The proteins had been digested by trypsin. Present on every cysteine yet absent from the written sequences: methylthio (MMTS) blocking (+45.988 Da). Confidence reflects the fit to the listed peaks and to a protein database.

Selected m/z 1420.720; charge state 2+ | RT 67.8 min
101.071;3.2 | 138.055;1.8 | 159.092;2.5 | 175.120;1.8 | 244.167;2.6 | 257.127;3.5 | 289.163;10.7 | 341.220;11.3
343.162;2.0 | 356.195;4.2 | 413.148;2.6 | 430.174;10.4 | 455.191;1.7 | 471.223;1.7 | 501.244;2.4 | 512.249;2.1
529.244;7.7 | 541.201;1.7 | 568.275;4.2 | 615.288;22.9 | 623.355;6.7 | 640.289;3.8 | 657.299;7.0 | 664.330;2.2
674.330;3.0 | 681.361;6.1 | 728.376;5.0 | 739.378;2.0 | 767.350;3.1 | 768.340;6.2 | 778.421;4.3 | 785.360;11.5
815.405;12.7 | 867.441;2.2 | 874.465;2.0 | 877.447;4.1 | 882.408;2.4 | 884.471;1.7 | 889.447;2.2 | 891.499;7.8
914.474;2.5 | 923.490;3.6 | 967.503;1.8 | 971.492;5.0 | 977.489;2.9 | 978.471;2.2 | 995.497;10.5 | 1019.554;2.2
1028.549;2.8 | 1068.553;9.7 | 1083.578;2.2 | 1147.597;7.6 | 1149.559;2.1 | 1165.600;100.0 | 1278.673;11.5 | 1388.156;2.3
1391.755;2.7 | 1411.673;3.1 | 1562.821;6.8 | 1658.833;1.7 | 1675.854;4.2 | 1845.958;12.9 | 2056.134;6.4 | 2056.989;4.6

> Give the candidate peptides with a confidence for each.
WDQVQQPLPGEGNILPPGVSLPNDGGR (confidence 0.99)

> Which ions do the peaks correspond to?
101.071 = imm(Q), 159.092 = imm(W), 175.120 = y1+, 257.127 = internal QQ, 289.163 = y3+, 341.220 = internal NIL, 343.162 = internal DQV, 356.195 = internal QVQ, 413.148 = b3-NH3+, 430.174 = b3+, 455.191 = internal PGEGN, 471.223 = internal DQVQ, 529.244 = b4+, 568.275 = internal PGEGNI, 615.288 = y6+, 657.299 = b5+, 728.376 = y7+, 767.350 = b6-H2O+, 768.340 = b6-NH3+, 785.360 = b6+, 815.405 = y8+, 882.408 = b7+, 914.474 = y9+, 923.490 = y19++, 967.503 = a8+, 971.492 = y10+, 977.489 = b8-H2O+, 978.471 = b8-NH3+, 995.497 = b8+, 1019.554 = y21-H2O++, 1028.549 = y21++, 1068.553 = y11+, 1083.578 = y22-H2O++, 1147.597 = y12-H2O+, 1165.600 = y12+, 1278.673 = y13+, 1391.755 = y14+, 1562.821 = y16+, 1658.833 = b15-NH3+, 1675.854 = b15+, 1845.958 = y19+

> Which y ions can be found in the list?
y1, y3, y6, y7, y8, y9, y10, y11, y12, y13, y14, y16, y19 and y21.

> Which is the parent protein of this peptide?
Small ribosomal subunit protein uS5m (MRPS5, P33759), residues 92 to 118.

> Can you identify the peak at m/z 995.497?
The peak at m/z 995.497 is b8+: the first 8 residues (WDQVQQPL), charge 1+.